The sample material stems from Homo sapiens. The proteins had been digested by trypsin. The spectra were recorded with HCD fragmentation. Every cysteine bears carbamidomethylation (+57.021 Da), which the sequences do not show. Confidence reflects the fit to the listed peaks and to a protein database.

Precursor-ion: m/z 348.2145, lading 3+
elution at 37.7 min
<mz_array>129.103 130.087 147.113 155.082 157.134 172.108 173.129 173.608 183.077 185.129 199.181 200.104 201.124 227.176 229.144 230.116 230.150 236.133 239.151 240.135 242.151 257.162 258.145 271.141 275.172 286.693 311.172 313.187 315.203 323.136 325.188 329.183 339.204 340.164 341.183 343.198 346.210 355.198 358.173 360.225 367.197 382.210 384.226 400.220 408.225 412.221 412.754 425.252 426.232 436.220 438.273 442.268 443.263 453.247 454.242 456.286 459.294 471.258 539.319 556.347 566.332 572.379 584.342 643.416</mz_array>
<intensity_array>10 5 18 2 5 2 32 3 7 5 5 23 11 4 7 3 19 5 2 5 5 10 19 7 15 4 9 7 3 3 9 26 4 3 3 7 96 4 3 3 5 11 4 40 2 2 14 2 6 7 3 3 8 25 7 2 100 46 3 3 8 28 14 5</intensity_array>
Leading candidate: SLQAALLAQK
Assignment confidence: 99%
Theoretical neutral mass: 1041.6182 Da | Intensity explained: 83% | Bond coverage: 8 of 9 | Source protein: Adenylate kinase 8 (AK8, Q96MA6) | Location: 282-291 | Taxon: Homo sapiens
Assignments:
129.10: y1-H2O
130.09: y1-NH3
147.11: y1
157.13: AL-CO internal
172.11: QA-CO internal
173.13: a2
173.61: y3^2+
185.13: AL internal
199.18: LL-CO internal
200.10: QA internal
201.12: b2
227.18: LL internal
230.15: y4^2+
242.15: LQ internal
257.16: y2-H2O
258.15: y2-NH3
271.14: QAA internal
275.17: y2
286.69: y5^2+
311.17: b3-H2O
313.19: LQA internal
329.18: b3
346.21: y3
382.21: b4-H2O
384.23: LQAA internal
400.22: b4
442.27: y4-NH3
443.26: a5
453.25: b5-H2O
459.29: y4
471.26: b5
556.35: a6
566.33: b6-H2O
572.38: y5
584.34: b6
643.42: y6